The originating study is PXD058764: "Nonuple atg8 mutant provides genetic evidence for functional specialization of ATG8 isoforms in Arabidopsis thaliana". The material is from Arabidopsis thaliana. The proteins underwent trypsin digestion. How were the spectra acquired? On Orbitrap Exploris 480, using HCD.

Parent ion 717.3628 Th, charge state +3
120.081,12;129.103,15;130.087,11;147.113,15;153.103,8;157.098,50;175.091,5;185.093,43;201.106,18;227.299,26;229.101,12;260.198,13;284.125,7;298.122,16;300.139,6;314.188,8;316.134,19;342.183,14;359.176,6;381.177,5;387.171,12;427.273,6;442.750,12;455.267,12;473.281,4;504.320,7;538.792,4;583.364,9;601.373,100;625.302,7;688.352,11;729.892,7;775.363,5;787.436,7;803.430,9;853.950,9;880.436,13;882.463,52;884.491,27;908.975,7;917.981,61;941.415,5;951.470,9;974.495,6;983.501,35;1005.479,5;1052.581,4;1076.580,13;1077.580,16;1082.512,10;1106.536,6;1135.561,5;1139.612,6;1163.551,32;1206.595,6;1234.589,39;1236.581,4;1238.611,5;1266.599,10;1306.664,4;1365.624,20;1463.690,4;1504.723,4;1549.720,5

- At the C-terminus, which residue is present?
  K (lysine).

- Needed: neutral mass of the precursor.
  The m/z less the proton mass (1.00728), all multiplied by 3, is 2149.067 Da.

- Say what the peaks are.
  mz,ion
147.113,y1 +K
260.198,y2 +I
504.320,y4 +PF
601.373,y5 +P
787.436,y7 +GE
884.491,y8 +P
442.750,y8(2+)
1052.581,y10 +PA
1139.612,y11 +S
729.892,y13(2+) +YR
803.430,y14(2+) +F
853.950,y15(2+) +T
882.463,y16(2+) +G
917.981,y17(2+) +A
983.501,y18(2+) +M
688.352,y19(3+) +P
185.093,b2 +SP
316.134,b3 +M
387.171,b4 +A
1266.599,b12
1549.720,b15 +PGE
775.363,b15(2+)
129.103,y1-18
130.087,y1-17
908.975,y17-18(2+)
974.495,y18-18(2+)
298.122,b3-18
157.098,a2
359.176,a4
1238.611,a12
201.106,int. PM-28
229.101,int. PM
284.125,int. PGE
300.139,int. PMA
342.183,int. PPF
381.177,int. PGEP
455.267,int. PPFI
625.302,int. PGEPPF
120.081,imm(F)

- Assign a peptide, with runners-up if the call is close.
  - SPMAGTFYRSPAPGEPPFIK, probability 99%